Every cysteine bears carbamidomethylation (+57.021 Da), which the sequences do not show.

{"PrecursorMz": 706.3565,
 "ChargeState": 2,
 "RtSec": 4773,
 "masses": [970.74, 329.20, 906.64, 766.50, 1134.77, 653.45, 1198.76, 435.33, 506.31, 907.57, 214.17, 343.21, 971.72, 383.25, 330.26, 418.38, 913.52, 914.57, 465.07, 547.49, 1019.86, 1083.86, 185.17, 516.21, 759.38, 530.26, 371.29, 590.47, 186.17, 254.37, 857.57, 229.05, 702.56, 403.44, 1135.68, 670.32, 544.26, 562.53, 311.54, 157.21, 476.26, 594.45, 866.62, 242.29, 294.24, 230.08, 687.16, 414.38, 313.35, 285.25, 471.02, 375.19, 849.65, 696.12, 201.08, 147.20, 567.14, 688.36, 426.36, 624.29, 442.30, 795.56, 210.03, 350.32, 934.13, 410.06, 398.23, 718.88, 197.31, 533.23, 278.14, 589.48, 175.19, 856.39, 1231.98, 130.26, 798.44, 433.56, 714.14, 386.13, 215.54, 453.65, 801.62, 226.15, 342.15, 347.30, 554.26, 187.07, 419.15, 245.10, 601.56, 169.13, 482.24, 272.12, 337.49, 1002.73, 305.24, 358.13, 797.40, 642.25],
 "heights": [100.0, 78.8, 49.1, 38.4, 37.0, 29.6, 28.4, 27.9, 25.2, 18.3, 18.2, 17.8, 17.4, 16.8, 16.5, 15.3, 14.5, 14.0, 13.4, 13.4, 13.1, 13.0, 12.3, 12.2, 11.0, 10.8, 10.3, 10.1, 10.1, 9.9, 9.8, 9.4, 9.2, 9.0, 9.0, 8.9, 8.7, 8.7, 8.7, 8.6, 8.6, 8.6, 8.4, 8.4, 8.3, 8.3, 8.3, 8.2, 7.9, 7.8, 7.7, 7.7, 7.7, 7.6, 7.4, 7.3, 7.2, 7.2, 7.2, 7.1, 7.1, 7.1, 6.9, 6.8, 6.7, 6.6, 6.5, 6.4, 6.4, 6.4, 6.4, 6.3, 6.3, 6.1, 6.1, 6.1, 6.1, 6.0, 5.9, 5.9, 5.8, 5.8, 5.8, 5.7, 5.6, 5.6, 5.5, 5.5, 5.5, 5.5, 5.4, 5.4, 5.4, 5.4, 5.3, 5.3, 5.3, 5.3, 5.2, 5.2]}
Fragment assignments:
175.19 y1 +R
435.33 y3 +PY
506.31 y4 +A
653.45 y5 +M(+15.99)
766.50 y6 +I
913.52 y7 +F
970.74 y8 +G
1198.76 y10 +DL
214.17 b2 +VN
329.20 b3 +D
442.30 b4 +L
759.38 b7 +GFI
906.64 b8 +M(+15.99)
157.21 y1-18
418.38 y3-17
197.31 b2-17
482.24 b5-17
414.38 a4
907.57 b8+i
971.72 y8+i
Rank 1: VNDLGFIM(+15.99)APYR (prob. 99%)
Modifications: oxidation on M8
Elemental formula: C64H98N16O18S
Monoisotopic mass: 1410.6966 Da
Mass error: +1.3 ppm
Cleavages seen: 9 of 11
Protein match: DNA-directed RNA polymerase subunit beta (rpoB, Q9RVV9)
Measured neutral mass: 1410.698 Da
Residues whose order the peaks leave open: V1-N2, P10-Y11

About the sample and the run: The protein sample was treated with trypsin for digestion. Fragmentation used: HCD. Fragment tolerance: 0.5 m/z.